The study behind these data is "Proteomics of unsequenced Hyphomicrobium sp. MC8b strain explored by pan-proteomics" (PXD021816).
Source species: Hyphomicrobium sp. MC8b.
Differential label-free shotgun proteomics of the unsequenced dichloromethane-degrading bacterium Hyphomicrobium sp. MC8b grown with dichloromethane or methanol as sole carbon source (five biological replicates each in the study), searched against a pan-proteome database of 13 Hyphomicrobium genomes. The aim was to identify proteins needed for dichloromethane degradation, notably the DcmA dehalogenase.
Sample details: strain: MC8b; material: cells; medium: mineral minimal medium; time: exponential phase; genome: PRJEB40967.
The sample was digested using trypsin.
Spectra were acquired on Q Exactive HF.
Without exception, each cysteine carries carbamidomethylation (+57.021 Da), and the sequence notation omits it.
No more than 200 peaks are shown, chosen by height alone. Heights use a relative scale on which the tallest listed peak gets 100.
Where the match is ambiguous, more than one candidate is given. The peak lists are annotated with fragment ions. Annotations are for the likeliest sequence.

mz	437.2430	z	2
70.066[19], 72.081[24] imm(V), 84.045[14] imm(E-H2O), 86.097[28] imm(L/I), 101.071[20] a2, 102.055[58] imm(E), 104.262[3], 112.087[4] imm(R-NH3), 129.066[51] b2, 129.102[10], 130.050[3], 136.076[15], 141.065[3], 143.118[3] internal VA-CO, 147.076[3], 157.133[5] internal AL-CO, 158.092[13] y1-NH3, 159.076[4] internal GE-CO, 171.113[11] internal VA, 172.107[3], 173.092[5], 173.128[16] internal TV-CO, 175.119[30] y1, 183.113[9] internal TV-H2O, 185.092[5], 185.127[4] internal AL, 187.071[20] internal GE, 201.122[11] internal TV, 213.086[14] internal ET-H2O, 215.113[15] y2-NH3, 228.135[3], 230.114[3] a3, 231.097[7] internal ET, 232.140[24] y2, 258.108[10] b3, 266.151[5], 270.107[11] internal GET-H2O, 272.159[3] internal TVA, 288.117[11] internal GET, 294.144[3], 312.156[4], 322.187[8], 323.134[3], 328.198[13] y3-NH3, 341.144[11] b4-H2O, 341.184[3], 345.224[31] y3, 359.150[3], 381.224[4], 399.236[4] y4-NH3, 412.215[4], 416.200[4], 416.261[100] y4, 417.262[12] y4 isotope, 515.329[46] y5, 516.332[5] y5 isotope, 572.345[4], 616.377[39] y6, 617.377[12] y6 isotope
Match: AGETVALGR (confident, 99%)
Calculated mass: 872.4716 Da | Explained intensity: 86% | Order taken from the database: A1-G2